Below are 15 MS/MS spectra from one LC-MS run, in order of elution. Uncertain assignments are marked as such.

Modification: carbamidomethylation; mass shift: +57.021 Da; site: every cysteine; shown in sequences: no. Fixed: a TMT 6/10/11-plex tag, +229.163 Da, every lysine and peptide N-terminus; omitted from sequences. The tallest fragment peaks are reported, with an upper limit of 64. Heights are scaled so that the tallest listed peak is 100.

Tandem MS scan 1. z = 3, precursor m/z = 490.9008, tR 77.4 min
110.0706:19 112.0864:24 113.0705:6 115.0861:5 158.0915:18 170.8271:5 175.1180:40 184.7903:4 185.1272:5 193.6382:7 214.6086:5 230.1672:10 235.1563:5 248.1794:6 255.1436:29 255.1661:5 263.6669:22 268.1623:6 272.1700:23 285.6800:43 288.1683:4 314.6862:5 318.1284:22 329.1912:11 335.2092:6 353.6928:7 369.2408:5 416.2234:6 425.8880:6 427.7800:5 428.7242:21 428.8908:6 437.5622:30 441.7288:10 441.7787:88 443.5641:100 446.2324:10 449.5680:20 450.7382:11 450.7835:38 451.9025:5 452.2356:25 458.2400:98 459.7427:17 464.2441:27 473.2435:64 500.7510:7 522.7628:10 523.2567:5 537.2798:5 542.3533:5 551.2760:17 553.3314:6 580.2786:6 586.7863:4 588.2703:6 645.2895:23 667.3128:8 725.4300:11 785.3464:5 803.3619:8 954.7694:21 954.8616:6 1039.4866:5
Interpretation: RT(+79.97)TGTGDGSGPR - toss-up or RTT(+79.97)GTGDGSGPR - toss-up
Precursor neutral mass: 1469.681 Da
Ion assignments for the first candidate: 112.0864 Imm-R-17, 158.0915 y1-17, 175.1180 y1, 193.6382 b1^2+, 230.1672 whole tag, 235.1563 b2-98^2+, 255.1436 y2-17, 272.1700 y2, 285.6800 b3-98^2+, 329.1912 y3, 416.2234 y4, 450.7382 b7-98^2+, 458.2400 p-98^3+, 473.2435 y5, 522.7628 b9-98^2+, 551.2760 b10-98^2+, 588.2703 y6, 645.2895 y7, 785.3464 y9-18, 803.3619 y9

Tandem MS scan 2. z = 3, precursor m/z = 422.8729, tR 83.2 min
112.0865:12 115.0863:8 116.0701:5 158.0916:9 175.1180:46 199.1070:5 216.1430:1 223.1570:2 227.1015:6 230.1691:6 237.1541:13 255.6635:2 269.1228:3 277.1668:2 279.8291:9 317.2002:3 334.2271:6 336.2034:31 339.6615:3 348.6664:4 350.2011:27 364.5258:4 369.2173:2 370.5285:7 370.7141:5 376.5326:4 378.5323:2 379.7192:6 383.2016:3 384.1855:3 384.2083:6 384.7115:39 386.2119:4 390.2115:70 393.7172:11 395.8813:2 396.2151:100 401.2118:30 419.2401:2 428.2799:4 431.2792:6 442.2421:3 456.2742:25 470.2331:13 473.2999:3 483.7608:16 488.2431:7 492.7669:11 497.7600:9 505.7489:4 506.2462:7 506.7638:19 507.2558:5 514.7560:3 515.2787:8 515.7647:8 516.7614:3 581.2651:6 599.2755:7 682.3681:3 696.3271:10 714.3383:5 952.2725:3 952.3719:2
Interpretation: SRPES(+79.97)PER - near certain
Mass error: +0.0 ppm
Precursor neutral mass: 1265.597 Da
Stretches of unproven order: P3-E4, P6-E7
Ion assignments: 112.0865 Imm-R-17, 158.0916 y1-17, 175.1180 y1, 199.1070 int(PE-28), 227.1015 int(PE), 230.1691 whole tag, 237.1541 b2^2+, 277.1668 b3-17^2+, 317.2002 b1, 348.6664 y6-98^2+, 350.2011 b4^2+, 383.2016 y3-18, 384.1855 y3-17, 384.7115 b5-98^2+, 390.2115 p-98^3+, 401.2118 y3, 456.2742 b2-17, 470.2331 y4-98, 473.2999 b2, 497.7600 b7-98^2+, 599.2755 y5-98, 682.3681 b4-17, 696.3271 y6-98

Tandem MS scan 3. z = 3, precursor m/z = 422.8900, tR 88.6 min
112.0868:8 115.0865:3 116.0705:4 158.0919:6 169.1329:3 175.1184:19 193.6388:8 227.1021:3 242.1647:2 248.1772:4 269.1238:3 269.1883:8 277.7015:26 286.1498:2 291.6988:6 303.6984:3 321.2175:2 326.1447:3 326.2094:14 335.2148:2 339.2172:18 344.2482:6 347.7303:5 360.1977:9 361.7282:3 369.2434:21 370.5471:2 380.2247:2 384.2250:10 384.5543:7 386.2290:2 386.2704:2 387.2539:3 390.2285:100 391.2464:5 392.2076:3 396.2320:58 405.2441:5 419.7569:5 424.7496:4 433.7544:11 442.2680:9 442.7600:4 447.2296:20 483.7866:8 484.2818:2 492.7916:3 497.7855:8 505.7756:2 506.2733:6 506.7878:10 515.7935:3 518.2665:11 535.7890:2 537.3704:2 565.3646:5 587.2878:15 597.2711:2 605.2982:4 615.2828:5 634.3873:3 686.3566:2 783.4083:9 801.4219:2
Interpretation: RPVS(+79.97)ASGQR - near certain
Mass error: +2.9 ppm
Precursor neutral mass: 1265.648 Da
Stretches of unproven order: G7-Q8
Ion assignments: 112.0868 Imm-R-17, 158.0919 y1-17, 175.1184 y1, 193.6388 b1^2+, 242.1647 b2^2+, 286.1498 y2-17, 291.6988 b3^2+, 326.2094 b4-98^2+, 360.1977 y3, 361.7282 b5-98^2+, 386.2704 b1, 390.2285 p-98^3+, 392.2076 y8-98^2+, 405.2441 b6-98^2+, 433.7544 b7-98^2+, 447.2296 y4, 497.7855 b8-98^2+, 518.2665 y5, 565.3646 b3-17, 587.2878 y6-98, 686.3566 y7-98, 783.4083 y8-98

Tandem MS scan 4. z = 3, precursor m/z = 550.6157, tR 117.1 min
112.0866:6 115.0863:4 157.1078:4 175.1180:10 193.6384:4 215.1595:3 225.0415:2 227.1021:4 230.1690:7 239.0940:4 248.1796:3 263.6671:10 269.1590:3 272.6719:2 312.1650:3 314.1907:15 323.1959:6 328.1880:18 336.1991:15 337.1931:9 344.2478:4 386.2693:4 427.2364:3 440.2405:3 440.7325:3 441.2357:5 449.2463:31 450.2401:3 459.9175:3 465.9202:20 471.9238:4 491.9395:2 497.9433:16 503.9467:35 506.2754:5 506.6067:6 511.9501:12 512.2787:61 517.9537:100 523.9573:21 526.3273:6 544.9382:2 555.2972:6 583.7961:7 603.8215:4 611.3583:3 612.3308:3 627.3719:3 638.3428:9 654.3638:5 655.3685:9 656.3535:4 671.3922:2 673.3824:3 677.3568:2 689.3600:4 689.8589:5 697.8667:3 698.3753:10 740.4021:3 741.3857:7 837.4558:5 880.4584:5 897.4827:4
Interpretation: RAS(+79.97)EPEVSRPGR - near certain
Mass error: +0.2 ppm
Precursor neutral mass: 1648.825 Da
Stretches of unproven order: A2-E4, P5-E6, V7-G11
Ion assignments: 112.0866 Imm-R-17, 157.1078 y1-18, 175.1180 y1, 193.6384 b1^2+, 227.1021 int(EP), 230.1690 whole tag, 263.6671 b3-98^2+, 312.1650 y3-17, 328.1880 b4-98^2+, 336.1991 y6^2+, 386.2693 b1, 440.2405 y8-18^2+, 440.7325 y8-17^2+, 441.2357 b6-98^2+, 449.2463 y8^2+, 517.9537 p-98^3+, 526.3273 b3-98, 544.9382 p-17^3+, 555.2972 y5-17, 583.7961 y11-98^2+, 612.3308 b9-98^2+, 654.3638 y6-17, 655.3685 b4-98, 671.3922 y6, 880.4584 y8-17, 897.4827 y8

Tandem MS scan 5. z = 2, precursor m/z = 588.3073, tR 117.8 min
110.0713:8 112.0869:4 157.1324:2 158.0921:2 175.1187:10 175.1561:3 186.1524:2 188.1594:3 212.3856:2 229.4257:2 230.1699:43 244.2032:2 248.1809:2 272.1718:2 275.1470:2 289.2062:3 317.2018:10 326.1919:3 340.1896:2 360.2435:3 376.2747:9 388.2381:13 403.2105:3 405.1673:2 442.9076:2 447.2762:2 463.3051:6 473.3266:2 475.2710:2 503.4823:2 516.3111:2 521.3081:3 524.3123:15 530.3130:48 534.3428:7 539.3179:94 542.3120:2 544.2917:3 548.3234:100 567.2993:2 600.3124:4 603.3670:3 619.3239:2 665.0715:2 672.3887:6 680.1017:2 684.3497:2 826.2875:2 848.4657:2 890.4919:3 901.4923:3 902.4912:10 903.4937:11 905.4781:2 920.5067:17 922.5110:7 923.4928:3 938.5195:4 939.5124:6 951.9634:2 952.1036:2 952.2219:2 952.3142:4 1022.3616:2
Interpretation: SASS(+79.97)ASK - near certain
Mass error: -0.0 ppm
Precursor neutral mass: 1174.600 Da
Stretches of unproven order: none
Ion assignments: 230.1699 whole tag, 289.2062 a1, 317.2018 b1, 360.2435 a2, 376.2747 y1, 388.2381 b2, 447.2762 a3, 463.3051 y2, 475.2710 b3, 534.3428 y3, 539.3179 p-98^2+, 544.2917 b4-98, 603.3670 y4-98

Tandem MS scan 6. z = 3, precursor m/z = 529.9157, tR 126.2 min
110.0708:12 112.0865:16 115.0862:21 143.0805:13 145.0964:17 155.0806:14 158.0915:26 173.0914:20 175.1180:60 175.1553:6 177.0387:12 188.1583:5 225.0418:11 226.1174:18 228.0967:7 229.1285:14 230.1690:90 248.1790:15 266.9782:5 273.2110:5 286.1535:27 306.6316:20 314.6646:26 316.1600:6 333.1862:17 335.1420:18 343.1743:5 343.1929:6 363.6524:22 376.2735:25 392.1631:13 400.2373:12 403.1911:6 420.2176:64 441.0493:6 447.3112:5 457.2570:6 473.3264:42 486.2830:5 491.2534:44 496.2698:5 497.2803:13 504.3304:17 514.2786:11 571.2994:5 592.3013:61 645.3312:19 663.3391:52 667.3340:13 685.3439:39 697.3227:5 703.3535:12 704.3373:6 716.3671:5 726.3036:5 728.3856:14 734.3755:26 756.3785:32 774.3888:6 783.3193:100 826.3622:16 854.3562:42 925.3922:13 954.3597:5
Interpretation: T(+79.97)SGGGGGAAATASSAR - very likely
Mass error: +0.0 ppm
Precursor neutral mass: 1586.725 Da
Stretches of unproven order: T1-G6, S14-A15
Ion assignments: 112.0865 Imm-R-17, 115.0862 int(AA-28), 143.0805 int(AA), 145.0964 int(AT-28), 155.0806 int(AT-18), 158.0915 y1-17, 173.0914 int(AT), 175.1180 y1, 229.1285 y2-17, 230.1690 whole tag, 316.1600 y3-17, 333.1862 y3, 400.2373 b2-98, 403.1911 y4-17, 420.2176 y4, 457.2570 b3-98, 491.2534 y5, 514.2786 b4-98, 571.2994 b5-98, 592.3013 y6, 645.3312 y7-18, 663.3391 y7, 685.3439 b7-98, 716.3671 y8-18, 726.3036 b6, 734.3755 y8, 756.3785 b8-98, 783.3193 b7, 826.3622 a8, 854.3562 b8, 925.3922 b9

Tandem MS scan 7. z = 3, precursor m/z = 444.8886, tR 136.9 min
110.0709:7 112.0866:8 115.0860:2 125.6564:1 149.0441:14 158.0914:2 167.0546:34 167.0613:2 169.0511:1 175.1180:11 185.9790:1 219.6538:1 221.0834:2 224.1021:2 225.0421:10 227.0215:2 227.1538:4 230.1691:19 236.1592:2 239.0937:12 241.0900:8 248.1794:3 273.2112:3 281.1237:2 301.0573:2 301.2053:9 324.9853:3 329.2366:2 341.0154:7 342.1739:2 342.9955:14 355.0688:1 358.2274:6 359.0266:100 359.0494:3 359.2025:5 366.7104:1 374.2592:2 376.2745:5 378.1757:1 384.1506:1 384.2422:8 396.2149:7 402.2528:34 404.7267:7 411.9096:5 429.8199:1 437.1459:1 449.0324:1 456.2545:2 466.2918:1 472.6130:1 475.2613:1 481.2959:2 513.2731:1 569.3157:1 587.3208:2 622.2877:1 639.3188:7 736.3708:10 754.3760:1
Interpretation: ATPPGS(+79.97)GPPSR - very likely
Mass error: +0.1 ppm
Precursor neutral mass: 1331.644 Da
Stretches of unproven order: P3-S6, P9-S10
Ion assignments: 112.0866 Imm-R-17, 158.0914 y1-17, 175.1180 y1, 230.1691 whole tag, 273.2112 a1, 301.2053 b1, 342.1739 y3-17, 359.2025 y3, 374.2592 a2, 384.2422 b2-18, 402.2528 b2, 456.2545 y4, 481.2959 b3-18, 513.2731 y5, 639.3188 y7-98, 736.3708 y8-98

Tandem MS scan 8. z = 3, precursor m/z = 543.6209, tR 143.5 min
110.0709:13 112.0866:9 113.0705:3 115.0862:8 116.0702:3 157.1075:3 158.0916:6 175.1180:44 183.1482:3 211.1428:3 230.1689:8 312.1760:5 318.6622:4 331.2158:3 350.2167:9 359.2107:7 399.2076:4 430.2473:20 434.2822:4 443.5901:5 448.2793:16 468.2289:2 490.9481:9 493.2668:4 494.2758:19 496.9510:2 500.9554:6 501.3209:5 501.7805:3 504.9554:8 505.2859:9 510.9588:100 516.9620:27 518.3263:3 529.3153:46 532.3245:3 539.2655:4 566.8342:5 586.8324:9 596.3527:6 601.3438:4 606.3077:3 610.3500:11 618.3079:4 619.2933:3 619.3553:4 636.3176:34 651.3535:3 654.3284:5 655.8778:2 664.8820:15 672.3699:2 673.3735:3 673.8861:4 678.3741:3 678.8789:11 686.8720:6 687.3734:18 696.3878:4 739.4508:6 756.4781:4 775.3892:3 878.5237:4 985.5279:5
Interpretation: EAVPLRPAS(+79.97)SHR - near certain
Mass error: +0.6 ppm
Precursor neutral mass: 1627.841 Da
Stretches of unproven order: P4-L5, P7-A8
Ion assignments: 110.0709 Imm-H, 112.0866 Imm-R-17, 157.1075 y1-18, 158.0916 y1-17, 175.1180 y1, 183.1482 int(PL-28), 211.1428 int(PL), 230.1689 whole tag, 312.1760 y2, 318.6622 y6-98^2+, 331.2158 a1, 359.2107 b1, 399.2076 y3, 430.2473 b2, 448.2793 b6^2+, 468.2289 y4-98, 501.3209 a3, 501.7805 y9-98^2+, 510.9588 p-98^3+, 529.3153 b3, 532.3245 b8^2+, 539.2655 y5-98, 566.8342 b9-98^2+, 586.8324 y11-98^2+, 610.3500 b10-98^2+, 636.3176 y6-98, 678.8789 b11-98^2+, 739.4508 b5, 878.5237 b6-17

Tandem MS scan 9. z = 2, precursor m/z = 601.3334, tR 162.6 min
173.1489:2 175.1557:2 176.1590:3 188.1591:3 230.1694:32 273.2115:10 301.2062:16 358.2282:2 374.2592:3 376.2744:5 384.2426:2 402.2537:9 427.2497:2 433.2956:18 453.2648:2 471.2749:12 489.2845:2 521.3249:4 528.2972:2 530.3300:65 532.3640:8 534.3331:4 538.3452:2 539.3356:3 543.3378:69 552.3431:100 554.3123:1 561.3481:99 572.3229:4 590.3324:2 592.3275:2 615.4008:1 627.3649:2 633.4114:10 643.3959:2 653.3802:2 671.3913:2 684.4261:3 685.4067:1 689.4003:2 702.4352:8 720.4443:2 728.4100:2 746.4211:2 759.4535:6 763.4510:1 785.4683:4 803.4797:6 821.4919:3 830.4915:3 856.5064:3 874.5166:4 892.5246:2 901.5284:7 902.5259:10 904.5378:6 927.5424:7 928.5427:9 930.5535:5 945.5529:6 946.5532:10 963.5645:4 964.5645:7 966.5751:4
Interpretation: ATS(+79.97)TVGK - likely or ATST(+79.97)VGK - long shot
Precursor neutral mass: 1200.652 Da
Ion assignments for the first candidate: 230.1694 whole tag, 273.2115 a1, 301.2062 b1, 374.2592 a2, 376.2744 y1, 384.2426 b2-18, 402.2537 b2, 433.2956 y2, 471.2749 b3-98, 532.3640 y3, 552.3431 p-98^2+, 572.3229 b4-98, 592.3275 p-18^2+, 615.4008 y4-18, 633.4114 y4, 671.3913 b5-98, 702.4352 y5-98, 728.4100 b6-98, 803.4797 y6-98

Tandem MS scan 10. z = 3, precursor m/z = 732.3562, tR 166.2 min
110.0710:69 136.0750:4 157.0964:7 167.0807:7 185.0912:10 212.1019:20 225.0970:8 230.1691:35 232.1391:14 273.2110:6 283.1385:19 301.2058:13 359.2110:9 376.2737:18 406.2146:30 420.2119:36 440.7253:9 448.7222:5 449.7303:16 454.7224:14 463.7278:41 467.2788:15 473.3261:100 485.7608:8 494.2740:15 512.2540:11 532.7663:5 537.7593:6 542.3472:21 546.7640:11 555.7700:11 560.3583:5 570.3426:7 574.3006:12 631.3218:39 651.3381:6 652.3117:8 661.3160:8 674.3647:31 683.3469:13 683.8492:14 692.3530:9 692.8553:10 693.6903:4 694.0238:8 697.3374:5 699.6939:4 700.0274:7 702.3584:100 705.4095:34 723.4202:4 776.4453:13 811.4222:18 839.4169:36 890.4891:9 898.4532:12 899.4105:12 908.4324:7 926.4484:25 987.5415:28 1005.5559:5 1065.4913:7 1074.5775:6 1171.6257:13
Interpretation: ESQGAHSPSPNAYS(+79.97)PK - near certain
Mass error: +0.3 ppm
Precursor neutral mass: 2194.047 Da
Stretches of unproven order: S2-Q3, P10-N11, A12-S14
Ion assignments: 110.0710 Imm-H, 136.0750 Imm-Y, 157.0964 int(SP-28), 167.0807 int(SP-18), 185.0912 int(SP), 212.1019 int(PN), 225.0970 int(HS), 230.1691 whole tag, 283.1385 int(PNA), 359.2110 b1, 376.2737 y1, 420.2119 b6^2+, 454.7224 b7-18^2+, 463.7278 b7^2+, 473.3261 y2, 494.2740 y7-98^2+, 512.2540 b8^2+, 542.3472 y3-98, 546.7640 b9-18^2+, 555.7700 b9^2+, 574.3006 b3, 631.3218 b4, 652.3117 b11-18^2+, 661.3160 b11^2+, 674.3647 a5, 699.6939 p-98^3+, 700.0274 p-98^3+ M+1, 702.3584 b5, 705.4095 y4-98, 776.4453 y5-98, 811.4222 a6, 839.4169 b6, 890.4891 y6-98, 898.4532 a7, 908.4324 b7-18, 926.4484 b7, 987.5415 y7-98, 1074.5775 y8-98, 1171.6257 y9-98

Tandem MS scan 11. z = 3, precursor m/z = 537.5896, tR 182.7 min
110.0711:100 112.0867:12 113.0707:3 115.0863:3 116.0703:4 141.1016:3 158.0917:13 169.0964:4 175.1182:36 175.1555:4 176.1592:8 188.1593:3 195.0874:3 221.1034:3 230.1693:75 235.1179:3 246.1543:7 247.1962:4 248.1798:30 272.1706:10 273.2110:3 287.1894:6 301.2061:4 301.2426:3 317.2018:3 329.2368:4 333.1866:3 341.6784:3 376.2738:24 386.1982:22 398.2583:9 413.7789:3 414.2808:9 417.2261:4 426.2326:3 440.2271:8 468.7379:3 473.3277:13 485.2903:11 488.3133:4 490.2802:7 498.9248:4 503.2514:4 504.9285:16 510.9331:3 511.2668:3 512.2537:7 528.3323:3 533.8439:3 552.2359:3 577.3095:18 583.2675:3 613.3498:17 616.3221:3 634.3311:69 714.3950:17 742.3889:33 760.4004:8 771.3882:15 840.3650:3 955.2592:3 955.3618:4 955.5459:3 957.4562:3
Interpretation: VS(+79.97)SAGEHGSMLAR - very likely or VSS(+79.97)AGEHGSMLAR - long shot
Mass error: -1.0 ppm
Precursor neutral mass: 1609.747 Da
Stretches of unproven order: S2-S3, G5-E6, M10-L11
Ion assignments for the first candidate: 110.0711 Imm-H, 112.0867 Imm-R-17, 158.0917 y1-17, 175.1182 y1, 195.0874 int(HG), 230.1693 whole tag, 246.1543 y2, 301.2426 a1, 329.2368 b1, 386.1982 y7^2+, 398.2583 b2-98, 440.2271 b7-98^2+, 468.7379 b8-98^2+, 485.2903 b3-98, 490.2802 y4, 504.9285 p-98^3+, 512.2537 b9-98^2+, 552.2359 b9-18^2+, 577.3095 y5, 583.2675 b3, 613.3498 b5-98, 616.3221 y6-18, 634.3311 y6, 742.3889 b6-98, 771.3882 y7, 840.3650 b6, 957.4562 y9

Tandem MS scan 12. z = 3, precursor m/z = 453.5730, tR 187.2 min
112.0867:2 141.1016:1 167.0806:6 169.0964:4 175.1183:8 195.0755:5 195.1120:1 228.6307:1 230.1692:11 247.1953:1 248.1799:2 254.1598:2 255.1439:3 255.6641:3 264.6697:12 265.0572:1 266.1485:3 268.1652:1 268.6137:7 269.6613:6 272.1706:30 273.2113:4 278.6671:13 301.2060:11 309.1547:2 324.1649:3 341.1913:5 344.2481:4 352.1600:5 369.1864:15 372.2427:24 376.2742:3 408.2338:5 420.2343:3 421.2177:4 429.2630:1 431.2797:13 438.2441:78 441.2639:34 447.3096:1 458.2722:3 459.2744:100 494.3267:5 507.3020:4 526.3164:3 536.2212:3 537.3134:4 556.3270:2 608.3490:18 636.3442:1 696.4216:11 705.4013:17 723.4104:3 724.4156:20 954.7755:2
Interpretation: AASPPAVPS(+79.97)PR - near certain
Mass error: +1.0 ppm
Precursor neutral mass: 1357.697 Da
Stretches of unproven order: P5-A6, P8-S9
Ion assignments: 112.0867 Imm-R-17, 141.1016 int(PA-28), 169.0964 int(PA), 175.1183 y1, 195.1120 int(PP), 230.1692 whole tag, 254.1598 y2-18, 255.1439 y2-17, 265.0572 int(PS(+79.97)), 266.1485 int(PPA), 268.1652 int(PAV), 268.6137 y4^2+, 272.1706 y2, 273.2113 a1, 301.2060 b1, 341.1913 y3-98, 344.2481 a2, 372.2427 b2, 431.2797 a3, 438.2441 y4-98, 441.2639 b3-18, 459.2744 b3, 536.2212 y4, 537.3134 y5-98, 556.3270 b4, 608.3490 y6-98, 696.4216 a6, 705.4013 y7-98, 724.4156 b6

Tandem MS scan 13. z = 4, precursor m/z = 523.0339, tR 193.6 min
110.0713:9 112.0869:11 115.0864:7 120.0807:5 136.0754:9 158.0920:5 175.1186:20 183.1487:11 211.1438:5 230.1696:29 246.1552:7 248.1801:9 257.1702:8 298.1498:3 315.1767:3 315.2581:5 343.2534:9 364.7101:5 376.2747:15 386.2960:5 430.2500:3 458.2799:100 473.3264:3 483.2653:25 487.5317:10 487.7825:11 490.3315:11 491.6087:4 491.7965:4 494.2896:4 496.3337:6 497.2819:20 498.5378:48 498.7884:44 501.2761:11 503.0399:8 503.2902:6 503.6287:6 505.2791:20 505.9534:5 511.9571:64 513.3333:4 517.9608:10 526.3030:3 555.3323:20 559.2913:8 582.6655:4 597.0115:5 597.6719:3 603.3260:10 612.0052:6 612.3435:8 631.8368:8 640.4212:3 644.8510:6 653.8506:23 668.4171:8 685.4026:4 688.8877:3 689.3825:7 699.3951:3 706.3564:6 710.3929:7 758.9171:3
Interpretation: IDPLTGRPTT(+79.97)ARPASAR - toss-up or IDPLTGRPT(+79.97)TARPASAR - long shot or IDPLTGRPTTARPAS(+79.97)AR - long shot
Precursor neutral mass: 2088.106 Da
Ion assignments for the first candidate: 112.0869 Imm-R-17, 158.0920 y1-17, 175.1186 y1, 230.1696 whole tag, 246.1552 y2, 315.1767 y3-18, 315.2581 a1, 343.2534 b1, 364.7101 y7^2+, 458.2799 b2, 483.2653 y5-18, 491.7965 b7^2+, 498.5378 p-98^4+, 498.7884 p-98^4+ M+1, 501.2761 y5, 505.2791 y10-98^2+, 555.3323 b3, 640.4212 a4, 668.4171 b4

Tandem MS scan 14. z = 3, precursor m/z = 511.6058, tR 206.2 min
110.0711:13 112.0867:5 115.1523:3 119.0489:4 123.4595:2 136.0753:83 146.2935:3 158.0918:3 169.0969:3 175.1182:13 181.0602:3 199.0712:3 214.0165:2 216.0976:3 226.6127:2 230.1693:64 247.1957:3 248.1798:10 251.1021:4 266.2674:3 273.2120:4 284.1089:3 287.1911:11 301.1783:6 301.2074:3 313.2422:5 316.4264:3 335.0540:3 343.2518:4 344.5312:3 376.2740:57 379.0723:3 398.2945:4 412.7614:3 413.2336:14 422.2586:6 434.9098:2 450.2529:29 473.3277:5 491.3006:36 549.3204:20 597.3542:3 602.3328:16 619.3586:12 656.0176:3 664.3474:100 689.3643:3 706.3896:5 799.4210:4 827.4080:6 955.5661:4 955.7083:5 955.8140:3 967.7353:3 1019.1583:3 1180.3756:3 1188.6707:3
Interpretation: GYVDYSQDK - near certain
Mass error: +2.1 ppm
Precursor neutral mass: 1531.796 Da
Stretches of unproven order: none
Ion assignments: 136.0753 Imm-Y, 216.0976 int(SQ), 230.1693 whole tag, 251.1021 int(YS), 287.1911 b1, 301.1783 y3-18^2+, 376.2740 y1, 422.2586 a2, 450.2529 b2, 491.3006 y2, 549.3204 b3, 602.3328 y3-17, 619.3586 y3, 664.3474 b4, 689.3643 y4-17, 706.3896 y4, 827.4080 b5

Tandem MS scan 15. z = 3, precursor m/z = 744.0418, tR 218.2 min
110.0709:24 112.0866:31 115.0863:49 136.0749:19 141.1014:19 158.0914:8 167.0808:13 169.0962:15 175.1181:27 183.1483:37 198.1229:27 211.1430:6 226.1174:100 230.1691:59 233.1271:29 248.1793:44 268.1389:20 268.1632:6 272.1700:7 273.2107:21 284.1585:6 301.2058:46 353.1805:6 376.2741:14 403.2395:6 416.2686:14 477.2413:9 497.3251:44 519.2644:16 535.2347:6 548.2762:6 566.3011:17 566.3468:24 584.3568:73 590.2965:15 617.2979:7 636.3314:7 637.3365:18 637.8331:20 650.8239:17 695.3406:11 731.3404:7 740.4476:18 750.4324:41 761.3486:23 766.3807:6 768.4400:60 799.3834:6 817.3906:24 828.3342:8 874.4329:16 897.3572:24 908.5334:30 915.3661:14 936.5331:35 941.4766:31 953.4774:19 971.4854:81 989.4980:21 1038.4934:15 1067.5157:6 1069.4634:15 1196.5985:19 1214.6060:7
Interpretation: APVSPSPAPQPLGSS(+79.97)ANSTR - likely or APVSPSPAPQPLGS(+79.97)SANSTR - long shot
Precursor neutral mass: 2229.104 Da
Ion assignments for the first candidate: 112.0866 Imm-R-17, 158.0914 y1-17, 175.1181 y1, 230.1691 whole tag, 268.1632 int(PLG), 273.2107 a1, 284.1585 int(PVS), 301.2058 b1, 353.1805 int(PSPA), 477.2413 y4, 497.3251 b3, 535.2347 y10^2+, 548.2762 y5, 566.3468 b4-18, 584.3568 b4, 617.2979 y6-98, 740.4476 a6, 750.4324 b6-18, 761.3486 y8-98, 768.4400 b6, 874.4329 y9-98, 908.5334 a8, 936.5331 b8, 971.4854 y10-98, 1069.4634 y10, 1196.5985 y12-98

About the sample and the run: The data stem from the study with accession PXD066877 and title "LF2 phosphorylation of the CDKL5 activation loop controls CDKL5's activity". Derived from Chlamydomonas reinhardtii. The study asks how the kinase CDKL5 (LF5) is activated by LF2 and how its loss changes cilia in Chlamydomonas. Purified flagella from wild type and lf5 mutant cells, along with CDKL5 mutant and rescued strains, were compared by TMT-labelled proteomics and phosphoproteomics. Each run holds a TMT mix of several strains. Experimental condition: method: TMT 6-plex, Q Exactive Plus. Protease for the digest: trypsin. Fragmented using HCD.